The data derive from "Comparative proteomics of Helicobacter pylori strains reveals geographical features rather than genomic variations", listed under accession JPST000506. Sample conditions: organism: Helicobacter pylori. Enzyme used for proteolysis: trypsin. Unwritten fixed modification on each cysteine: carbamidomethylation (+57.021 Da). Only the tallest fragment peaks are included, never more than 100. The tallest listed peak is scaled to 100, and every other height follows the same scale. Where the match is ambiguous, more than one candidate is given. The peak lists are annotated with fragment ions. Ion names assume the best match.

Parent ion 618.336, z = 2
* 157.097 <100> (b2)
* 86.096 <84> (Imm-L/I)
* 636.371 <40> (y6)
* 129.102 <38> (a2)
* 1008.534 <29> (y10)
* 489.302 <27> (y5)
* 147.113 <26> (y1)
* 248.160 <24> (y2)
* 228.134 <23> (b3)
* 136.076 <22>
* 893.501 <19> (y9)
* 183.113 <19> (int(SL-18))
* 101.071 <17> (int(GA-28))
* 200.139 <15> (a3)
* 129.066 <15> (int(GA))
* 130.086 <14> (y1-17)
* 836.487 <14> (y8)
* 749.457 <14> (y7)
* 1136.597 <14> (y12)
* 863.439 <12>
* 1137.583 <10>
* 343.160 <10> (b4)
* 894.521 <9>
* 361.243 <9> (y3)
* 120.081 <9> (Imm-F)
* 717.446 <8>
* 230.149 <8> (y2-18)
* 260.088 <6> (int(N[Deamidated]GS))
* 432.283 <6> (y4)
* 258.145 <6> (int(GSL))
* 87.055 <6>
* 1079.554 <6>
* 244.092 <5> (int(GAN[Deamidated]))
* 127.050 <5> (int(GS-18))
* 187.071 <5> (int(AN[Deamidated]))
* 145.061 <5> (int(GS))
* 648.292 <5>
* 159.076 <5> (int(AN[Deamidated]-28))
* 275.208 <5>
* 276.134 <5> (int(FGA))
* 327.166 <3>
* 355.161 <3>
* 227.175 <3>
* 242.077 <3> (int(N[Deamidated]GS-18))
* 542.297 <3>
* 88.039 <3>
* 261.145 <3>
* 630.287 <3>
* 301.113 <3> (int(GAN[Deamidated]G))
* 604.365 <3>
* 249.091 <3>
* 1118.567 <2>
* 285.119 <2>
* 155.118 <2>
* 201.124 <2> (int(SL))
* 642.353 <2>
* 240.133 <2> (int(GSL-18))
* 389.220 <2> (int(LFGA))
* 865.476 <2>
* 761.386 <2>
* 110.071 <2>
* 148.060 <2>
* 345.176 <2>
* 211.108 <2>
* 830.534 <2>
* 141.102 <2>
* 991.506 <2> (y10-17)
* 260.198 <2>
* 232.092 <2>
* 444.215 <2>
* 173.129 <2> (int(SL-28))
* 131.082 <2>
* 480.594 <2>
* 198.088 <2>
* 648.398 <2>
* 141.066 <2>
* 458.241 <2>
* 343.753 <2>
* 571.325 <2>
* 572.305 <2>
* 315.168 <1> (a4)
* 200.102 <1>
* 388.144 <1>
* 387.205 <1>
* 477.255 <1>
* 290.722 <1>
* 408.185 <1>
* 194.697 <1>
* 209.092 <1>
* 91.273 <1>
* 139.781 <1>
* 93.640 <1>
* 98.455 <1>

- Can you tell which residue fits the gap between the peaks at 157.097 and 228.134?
  The interval measures 71.037 and matches alanine (A), residue mass 71.037.

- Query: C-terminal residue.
  Lysine, written K.

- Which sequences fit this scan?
  VGAN[Deamidated]GSLFGAITK
Certainty: 0.99